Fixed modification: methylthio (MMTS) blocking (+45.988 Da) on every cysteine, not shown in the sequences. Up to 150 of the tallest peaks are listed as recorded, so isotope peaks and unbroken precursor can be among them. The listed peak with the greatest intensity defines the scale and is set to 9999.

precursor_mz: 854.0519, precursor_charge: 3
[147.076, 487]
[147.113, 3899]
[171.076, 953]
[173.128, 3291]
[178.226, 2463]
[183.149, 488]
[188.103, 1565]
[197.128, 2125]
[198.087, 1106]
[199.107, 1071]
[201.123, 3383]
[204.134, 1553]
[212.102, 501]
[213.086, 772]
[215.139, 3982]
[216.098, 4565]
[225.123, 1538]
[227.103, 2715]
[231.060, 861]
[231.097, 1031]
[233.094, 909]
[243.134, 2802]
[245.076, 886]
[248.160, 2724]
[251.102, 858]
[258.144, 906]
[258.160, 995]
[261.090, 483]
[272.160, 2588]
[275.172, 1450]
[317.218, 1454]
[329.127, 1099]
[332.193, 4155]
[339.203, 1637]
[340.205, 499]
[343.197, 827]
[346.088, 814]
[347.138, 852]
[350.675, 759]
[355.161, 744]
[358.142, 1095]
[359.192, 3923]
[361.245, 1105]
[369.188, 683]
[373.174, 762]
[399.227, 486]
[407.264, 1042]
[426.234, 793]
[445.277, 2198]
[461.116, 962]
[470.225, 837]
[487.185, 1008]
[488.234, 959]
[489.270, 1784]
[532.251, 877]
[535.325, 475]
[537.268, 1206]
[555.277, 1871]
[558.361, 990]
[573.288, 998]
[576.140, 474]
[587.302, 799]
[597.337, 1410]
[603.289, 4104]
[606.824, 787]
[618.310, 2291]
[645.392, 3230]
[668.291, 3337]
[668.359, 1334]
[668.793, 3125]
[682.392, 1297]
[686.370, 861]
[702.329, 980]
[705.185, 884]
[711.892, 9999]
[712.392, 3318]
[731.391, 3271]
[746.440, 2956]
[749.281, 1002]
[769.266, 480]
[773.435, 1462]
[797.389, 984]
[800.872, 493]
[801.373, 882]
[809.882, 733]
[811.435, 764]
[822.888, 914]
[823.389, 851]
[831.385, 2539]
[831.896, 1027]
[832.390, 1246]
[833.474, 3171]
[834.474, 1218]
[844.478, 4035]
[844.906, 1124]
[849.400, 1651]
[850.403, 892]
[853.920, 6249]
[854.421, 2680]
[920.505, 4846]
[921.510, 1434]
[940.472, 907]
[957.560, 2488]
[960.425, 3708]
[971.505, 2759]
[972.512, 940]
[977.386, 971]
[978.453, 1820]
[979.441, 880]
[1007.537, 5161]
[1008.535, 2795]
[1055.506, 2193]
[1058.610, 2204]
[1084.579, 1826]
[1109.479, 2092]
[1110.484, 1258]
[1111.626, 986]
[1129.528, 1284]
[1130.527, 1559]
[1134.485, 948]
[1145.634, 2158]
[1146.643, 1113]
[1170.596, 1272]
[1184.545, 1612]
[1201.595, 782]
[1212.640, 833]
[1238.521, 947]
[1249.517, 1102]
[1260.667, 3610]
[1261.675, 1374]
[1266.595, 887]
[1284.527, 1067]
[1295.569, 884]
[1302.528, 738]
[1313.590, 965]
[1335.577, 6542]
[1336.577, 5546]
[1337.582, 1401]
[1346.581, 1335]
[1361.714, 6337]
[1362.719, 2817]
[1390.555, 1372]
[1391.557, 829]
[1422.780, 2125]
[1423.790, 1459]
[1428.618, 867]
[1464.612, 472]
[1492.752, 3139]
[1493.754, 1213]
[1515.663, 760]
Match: SIAATELEDDDDDYSSSTSLLGQK (firm, 99%)
Modified residues: none | Molecular formula: C105H166N26O48 | Theoretical neutral mass: 2559.1348 Da | Explained intensity: 23% | Protein's organism: Mus musculus | Peptide ends: one end was not made by the enzyme
Assignments: 147.113: y1; 275.172: y2; 332.193: y3; 445.277: y4; 558.361: y5; 645.392: y6; 746.440: y7; 833.474: y8; 920.505: y9; 1007.537: y10; 1170.596: y11; 1109.479: y20 2+; 201.123: b2; 272.160: b3; 343.197: b4; 573.288: b6; 686.370: b7; 1390.555: b13; 258.144: y2-NH3; 426.234: b5-H2O; 555.277: b6-H2O; 668.359: b7-H2O; 173.128: a2; 346.088: internal-DDD; 373.174: internal-AATE; 461.116: internal-DDDD; 834.474: y8 M+1; 921.510: y9 M+1; 1008.535: y10 M+1; 1391.557: b13 M+1

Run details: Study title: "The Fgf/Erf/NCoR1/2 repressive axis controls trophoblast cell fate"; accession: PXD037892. The sample was obtained from Mus musculus. The sample: strain: TSGFP trophoblast stem cell line; material: trophoblast stem cells; genotype: Tbl1x-3xFlag overexpression; treatment: PD0325901; dose: 3 µM; extract: anti-FLAG co-immunoprecipitation of nuclear extract, on-bead digest; method: Orbitrap Fusion Lumos. Digest: trypsin. Peptide fragmentation: HCD.